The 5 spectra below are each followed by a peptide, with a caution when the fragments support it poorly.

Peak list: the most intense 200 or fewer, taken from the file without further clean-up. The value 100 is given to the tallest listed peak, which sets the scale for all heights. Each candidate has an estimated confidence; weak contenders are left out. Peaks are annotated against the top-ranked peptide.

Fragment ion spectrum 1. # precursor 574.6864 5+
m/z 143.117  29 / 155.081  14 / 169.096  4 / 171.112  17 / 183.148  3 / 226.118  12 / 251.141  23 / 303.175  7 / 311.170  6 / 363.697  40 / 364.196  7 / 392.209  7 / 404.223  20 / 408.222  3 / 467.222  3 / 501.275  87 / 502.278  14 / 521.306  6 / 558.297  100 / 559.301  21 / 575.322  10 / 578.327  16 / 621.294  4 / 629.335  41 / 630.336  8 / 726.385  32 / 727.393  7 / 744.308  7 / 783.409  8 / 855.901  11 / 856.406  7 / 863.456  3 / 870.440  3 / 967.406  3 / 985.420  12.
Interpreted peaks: 303.175 = y3; 404.223 = y4; 501.275 = y5; 251.141 = y5(2+); 558.297 = y6; 629.335 = y7; 726.385 = y8; 363.697 = y8(2+); 783.409 = y9; 392.209 = y9(2+); 870.440 = y10; 855.901 = y19(2+); 171.112 = b2; 863.456 = b10; 311.170 = b4-H2O; 408.222 = b5-H2O; 521.306 = b6-H2O; 578.327 = b7-H2O; 143.117 = a2; 155.081 = int(GP); 169.096 = int(PA); 226.118 = int(GPA); 467.222 = int(P(+15.99)GPAGA); 364.196 = y8(2+)+i; 502.278 = y5+i; 559.301 = y6+i; 630.336 = y7+i; 727.393 = y8+i; 856.406 = y19(2+)+i
Potential peptides:
1) GLTGPIGPP(+15.99)GPAGAP(+15.99)GDKGESGPSGPAGPTGAR - 35%

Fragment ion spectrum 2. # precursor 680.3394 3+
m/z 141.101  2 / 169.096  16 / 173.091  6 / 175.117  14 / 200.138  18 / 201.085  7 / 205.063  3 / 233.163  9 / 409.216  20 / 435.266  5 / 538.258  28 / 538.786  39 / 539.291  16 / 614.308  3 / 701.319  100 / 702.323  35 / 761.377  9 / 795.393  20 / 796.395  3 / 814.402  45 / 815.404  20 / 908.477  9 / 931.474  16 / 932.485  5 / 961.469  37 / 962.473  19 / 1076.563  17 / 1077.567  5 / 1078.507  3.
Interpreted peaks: 175.117 = y1; 409.216 = y3; 538.258 = y4; 701.319 = y5; 814.402 = y6; 961.469 = y7; 201.085 = b2; 614.308 = b6; 761.377 = b7; 931.474 = b9; 1078.507 = b10; 173.091 = a2; 200.138 = int(AK); 205.063 = int(GM(+15.99)); 702.323 = y5+i; 815.404 = y6+i; 932.485 = b9+i; 962.473 = y7+i
Potential peptides:
1) AEAKDVFLGM(+15.99)FLYEYAR - 99%
Mods: oxidation on M10
Peptide ends: one end was not made by the enzyme

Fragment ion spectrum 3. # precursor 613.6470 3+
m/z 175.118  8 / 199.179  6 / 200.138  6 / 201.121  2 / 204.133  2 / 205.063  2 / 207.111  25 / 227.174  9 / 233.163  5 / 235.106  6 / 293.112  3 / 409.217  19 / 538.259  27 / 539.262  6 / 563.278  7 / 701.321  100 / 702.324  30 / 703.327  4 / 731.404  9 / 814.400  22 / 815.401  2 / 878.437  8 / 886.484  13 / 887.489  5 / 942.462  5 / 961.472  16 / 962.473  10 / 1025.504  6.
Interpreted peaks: 175.118 = y1; 409.217 = y3; 538.259 = y4; 701.321 = y5; 814.400 = y6; 961.472 = y7; 200.138 = b2; 731.404 = b7; 878.437 = b8; 1025.504 = b9; 205.063 = int(GM(+15.99)); 207.111 = int(YA-CO); 235.106 = int(YA); 293.112 = int(YE); 539.262 = y4+i; 702.324 = y5+i; 703.327 = y5+2i; 815.401 = y6+i; 962.473 = y7+i
Potential peptides:
1) AKDVFLGM(+15.99)FLYEYAR - 99%
Mods: oxidation on M8
Peptide ends: one end was not made by the enzyme

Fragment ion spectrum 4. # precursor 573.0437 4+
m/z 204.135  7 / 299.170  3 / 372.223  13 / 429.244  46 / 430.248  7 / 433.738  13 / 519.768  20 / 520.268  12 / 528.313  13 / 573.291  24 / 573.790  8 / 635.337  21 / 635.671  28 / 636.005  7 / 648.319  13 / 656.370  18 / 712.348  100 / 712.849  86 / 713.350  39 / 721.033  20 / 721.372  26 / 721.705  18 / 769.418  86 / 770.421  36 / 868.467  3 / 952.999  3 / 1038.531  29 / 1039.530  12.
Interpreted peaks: 204.135 = y2; 372.223 = y4; 429.244 = y5; 528.313 = y6; 656.370 = y8; 769.418 = y9; 433.738 = y10(2+); 635.337 = y21(3+); 721.033 = y24(3+); 712.348 = b16(2+); 299.170 = int(P(+15.99)GK); 430.248 = y5+i; 635.671 = y21(3+)+i; 636.005 = y21(3+)+2i; 712.849 = b16(2+)+i; 713.350 = b16(2+)+2i; 721.372 = y24(3+)+i; 721.705 = y24(3+)+2i; 770.421 = y9+i
Potential peptides:
1) GAAGEP(+15.99)GKAGERGVP(+15.99)GPP(+15.99)GAVGPAGK - 30%

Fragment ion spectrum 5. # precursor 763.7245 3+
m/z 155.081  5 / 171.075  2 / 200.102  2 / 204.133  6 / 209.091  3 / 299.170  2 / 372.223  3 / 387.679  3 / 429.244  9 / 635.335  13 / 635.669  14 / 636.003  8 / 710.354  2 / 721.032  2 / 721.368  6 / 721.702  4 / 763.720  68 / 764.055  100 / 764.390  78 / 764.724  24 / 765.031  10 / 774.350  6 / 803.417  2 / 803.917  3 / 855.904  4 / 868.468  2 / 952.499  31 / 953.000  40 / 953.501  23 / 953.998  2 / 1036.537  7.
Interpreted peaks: 204.133 = y2; 372.223 = y4; 429.244 = y5; 1036.537 = y12; 803.417 = y18(2+); 952.499 = y21(2+); 721.032 = y24(3+); 200.102 = b3; 763.720 = p(3+); 299.170 = int(P(+15.99)GK); 764.055 = p(3+)+i; 764.390 = p(3+)+2i; 764.724 = p(3+)+3i; 953.000 = y21(2+)+i; 953.501 = y21(2+)+2i; 953.998 = y21(2+)+3i
Potential peptides:
1) GAAGEP(+15.99)GKAGERGVP(+15.99)GPP(+15.99)GAVGPAGK - 35%

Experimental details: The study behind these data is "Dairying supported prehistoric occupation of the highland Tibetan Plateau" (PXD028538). The sample was taken from Homo sapiens. Calculus demineralized in EDTA, SP3 protocol (GuHCl, TCEP, CAA, magnetic beads), trypsin digestion, C18 StageTip desalting; nanoACQUITY C18 HSS T3 nanoLC, Q Exactive DDA top-12 HCD, positive mode. For digestion, trypsin was used. The mass spectrometer was Q Exactive.